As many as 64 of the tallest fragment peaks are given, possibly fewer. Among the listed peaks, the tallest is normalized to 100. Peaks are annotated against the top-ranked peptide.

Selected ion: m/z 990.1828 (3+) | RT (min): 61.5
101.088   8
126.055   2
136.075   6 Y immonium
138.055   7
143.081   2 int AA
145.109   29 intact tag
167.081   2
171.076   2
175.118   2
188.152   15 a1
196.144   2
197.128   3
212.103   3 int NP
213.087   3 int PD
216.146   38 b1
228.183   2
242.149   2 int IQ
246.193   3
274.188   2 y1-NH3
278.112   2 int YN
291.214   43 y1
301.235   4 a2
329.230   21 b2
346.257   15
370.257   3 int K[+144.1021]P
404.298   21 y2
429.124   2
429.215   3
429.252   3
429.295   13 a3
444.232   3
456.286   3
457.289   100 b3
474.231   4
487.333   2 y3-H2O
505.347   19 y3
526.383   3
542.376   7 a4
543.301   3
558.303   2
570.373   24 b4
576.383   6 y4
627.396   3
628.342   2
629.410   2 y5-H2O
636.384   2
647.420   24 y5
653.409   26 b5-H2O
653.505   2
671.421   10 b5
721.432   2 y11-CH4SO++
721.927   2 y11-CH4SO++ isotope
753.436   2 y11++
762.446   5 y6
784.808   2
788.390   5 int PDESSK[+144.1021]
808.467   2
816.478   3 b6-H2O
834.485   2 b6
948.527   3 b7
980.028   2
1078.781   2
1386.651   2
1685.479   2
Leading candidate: [+144.1021]-AIQLTYNPDESSK[+144.1021]PNM[+15.9949]IDAATLK[+144.1021]
Confidence: 0.90
Could also be: -
Modified residues: an iTRAQ 4-plex tag on the N-terminus, an iTRAQ 4-plex tag on K13, oxidation on M16 and an iTRAQ 4-plex tag on K23
Elemental formula: C121[13C]9H214N31[15N]3O42S
Calculated monoisotopic mass: 2967.5589 Da
Precursor error: -10.9 ppm
Share of listed intensity explained: 83%
Protein match: Fibrinogen gamma chain (FGG, P02679)
Position in protein: 89-111
Species: Homo sapiens
Residues the ladder does not order: P8-S12, K13-I17

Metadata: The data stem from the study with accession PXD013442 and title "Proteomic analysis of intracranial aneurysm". The material is from Homo sapiens. Recorded for this sample: material: brain vessel tissue; groups in itraq mix: control and three intracranial aneurysm subgroups (pooled). Protease for the digest: trypsin. Spectra were recorded on LTQ Orbitrap using HCD fragmentation.